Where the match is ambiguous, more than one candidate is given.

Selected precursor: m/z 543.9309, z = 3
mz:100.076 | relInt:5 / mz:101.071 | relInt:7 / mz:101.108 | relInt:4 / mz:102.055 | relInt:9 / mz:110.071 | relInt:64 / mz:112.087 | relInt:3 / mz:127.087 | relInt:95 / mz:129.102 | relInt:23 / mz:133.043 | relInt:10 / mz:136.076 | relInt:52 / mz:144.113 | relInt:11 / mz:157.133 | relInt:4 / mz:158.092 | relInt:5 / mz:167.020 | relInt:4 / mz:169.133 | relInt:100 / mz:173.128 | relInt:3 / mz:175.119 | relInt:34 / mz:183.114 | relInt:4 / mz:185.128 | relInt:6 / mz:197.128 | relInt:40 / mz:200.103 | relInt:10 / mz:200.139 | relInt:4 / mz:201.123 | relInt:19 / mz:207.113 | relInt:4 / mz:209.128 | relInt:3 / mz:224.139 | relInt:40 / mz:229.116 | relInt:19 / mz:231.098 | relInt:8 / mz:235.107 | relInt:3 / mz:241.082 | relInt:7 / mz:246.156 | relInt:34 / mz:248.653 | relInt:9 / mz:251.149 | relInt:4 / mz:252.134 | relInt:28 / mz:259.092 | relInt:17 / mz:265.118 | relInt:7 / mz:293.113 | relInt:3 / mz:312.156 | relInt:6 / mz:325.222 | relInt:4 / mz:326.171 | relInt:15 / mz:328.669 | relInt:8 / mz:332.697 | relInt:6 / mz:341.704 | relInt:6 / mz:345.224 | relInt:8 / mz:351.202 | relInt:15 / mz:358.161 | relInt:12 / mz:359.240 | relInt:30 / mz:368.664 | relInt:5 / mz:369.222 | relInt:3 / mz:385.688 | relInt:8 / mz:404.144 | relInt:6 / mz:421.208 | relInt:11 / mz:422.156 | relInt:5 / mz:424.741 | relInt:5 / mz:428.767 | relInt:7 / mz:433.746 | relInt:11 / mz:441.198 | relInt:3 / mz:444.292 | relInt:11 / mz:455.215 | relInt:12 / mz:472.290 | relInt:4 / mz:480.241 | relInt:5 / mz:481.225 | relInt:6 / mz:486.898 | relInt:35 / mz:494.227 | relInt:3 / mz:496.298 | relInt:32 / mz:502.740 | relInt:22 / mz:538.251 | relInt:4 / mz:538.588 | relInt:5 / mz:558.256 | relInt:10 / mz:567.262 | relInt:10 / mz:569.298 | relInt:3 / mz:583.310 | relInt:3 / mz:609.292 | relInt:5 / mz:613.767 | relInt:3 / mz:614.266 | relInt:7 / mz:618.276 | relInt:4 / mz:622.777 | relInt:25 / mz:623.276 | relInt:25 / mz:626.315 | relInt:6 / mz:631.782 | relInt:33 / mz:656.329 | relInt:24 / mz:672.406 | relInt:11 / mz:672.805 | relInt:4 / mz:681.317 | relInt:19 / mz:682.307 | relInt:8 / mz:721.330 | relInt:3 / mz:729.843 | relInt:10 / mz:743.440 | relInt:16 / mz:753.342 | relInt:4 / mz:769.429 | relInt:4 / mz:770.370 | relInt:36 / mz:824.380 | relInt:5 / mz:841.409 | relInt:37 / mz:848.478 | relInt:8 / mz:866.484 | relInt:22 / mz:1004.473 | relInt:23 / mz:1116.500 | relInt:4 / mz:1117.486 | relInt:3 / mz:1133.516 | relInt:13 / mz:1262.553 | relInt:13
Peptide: (carb)-KPVEEYANC(cam)HLAR
Certainty: 99%
Molecular formula: C69H108N22O22S | Calculated monoisotopic mass: 1628.7729 Da | Error: -1.3 ppm | Protein: Serotransferrin (TF, P02787) | Neutral mass: 1628.771 Da | Stretches of unproven order: none
Explained peaks:
| m/z | ion |
|---|---|
| 175.119 | y(1) |
| 246.156 | y(2) |
| 359.240 | y(3) |
| 496.298 | y(4) |
| 248.653 | y(4)++ |
| 656.329 | y(5) |
| 328.669 | y(5)++ |
| 770.370 | y(6) |
| 385.688 | y(6)++ |
| 841.409 | y(7) |
| 421.208 | y(7)++ |
| 1004.473 | y(8) |
| 502.740 | y(8)++ |
| 1133.516 | y(9) |
| 567.262 | y(9)++ |
| 1262.553 | y(10) |
| 631.782 | y(10)++ |
| 681.317 | y(11)++ |
| 729.843 | y(12)++ |
| 486.898 | y(12)+++ |
| 626.315 | b(5) |
| 158.092 | y(1)-NH3 |
| 753.342 | y(6)-NH3 |
| 824.380 | y(7)-NH3 |
| 494.227 | y(8)-NH3++ |
| 558.256 | y(9)-H2O++ |
| 622.777 | y(10)-H2O++ |
| 672.805 | y(11)-NH3++ |
| 721.330 | y(12)-NH3++ |
| 251.149 | b(2)-H2O |
| 252.134 | b(2)-NH3 |
| 351.202 | b(3)-NH3 |
| 480.241 | b(4)-NH3 |
| 609.292 | b(5)-NH3 |
| 144.113 | a(1) |
| 538.251 | precursor-NH3+++ |
| 157.133 | int. LA-CO |
| 169.133 | int. PV-CO |
| 185.128 | int. LA |
| 197.128 | int. PV |
| 201.123 | int. VE-CO |
| 207.113 | int. YA-CO |
| 229.116 | int. VE |
| 231.098 | int. EE-CO |
| 235.107 | int. YA |
| 241.082 | int. EE-H2O |
| 259.092 | int. EE |
| 265.118 | int. EY-CO |
| 293.113 | int. EY |
| 326.171 | int. PVE |
| 358.161 | int. VEE |
| 404.144 | int. EEY-H2O |
| 422.156 | int. EEY |
| 455.215 | int. PVEE |
| 618.276 | int. PVEEY |
| 101.108 | immonium K |
| 102.055 | immonium E |
| 110.071 | immonium H |
| 112.087 | immonium R-NH3 |
| 133.043 | immonium C(cam) |
| 136.076 | immonium Y |
| 538.588 | precursor-NH3+++ M+1 |
| 623.276 | y(10)-H2O++ M+1 |

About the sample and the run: Biological source: Homo sapiens. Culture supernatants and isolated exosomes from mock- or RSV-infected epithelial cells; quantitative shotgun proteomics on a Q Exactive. Peptides were produced with trypsin as the protease. The experiment used HCD for fragmentation.